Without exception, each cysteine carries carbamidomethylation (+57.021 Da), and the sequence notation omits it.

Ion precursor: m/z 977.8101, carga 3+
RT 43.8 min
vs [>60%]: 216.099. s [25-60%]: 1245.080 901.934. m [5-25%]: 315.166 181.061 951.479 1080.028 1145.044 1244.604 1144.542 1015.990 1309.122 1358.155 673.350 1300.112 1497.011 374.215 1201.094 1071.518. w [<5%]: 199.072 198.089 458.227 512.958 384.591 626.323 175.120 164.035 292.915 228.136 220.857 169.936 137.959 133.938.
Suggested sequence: SQVQSLEQEVAQEEGTSQALREEAQR picked at isotope +1, strong, 85%
Mods: none
Chemical formula: C118H196N38O49
Calculated mass: 2929.4013 Da
Backbone bonds with an ion: 12 of 25
Protein: Centrosomal protein of 85 kDa (CEP85, Q6P2H3)
Species: Homo sapiens
Measured neutral mass: 2930.408 Da (M+1 peak)
Residues the ladder does not order: S1-Q2, A11-E14, G15-E23, A24-Q25
Assignments:
175.120  y1+
198.089  b2-H2O+
199.072  b2-NH3+
216.099  b2+
228.136  int QV
315.166  b3+
374.215  y3+
458.227  int QSLE
626.323  b6-NH3+
673.350  y12++
901.934  y16++
951.479  y17++
1015.990  y18++
1071.518  y19-NH3++
1080.028  y19++
1144.542  y20++
1145.044  y20++ M+1
1201.094  y21++
1244.604  y22++
1300.112  y23-NH3++
1358.155  y24++

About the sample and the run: Species of origin: Homo sapiens. The peptides come from proteins digested with trypsin. Fragmented by HCD.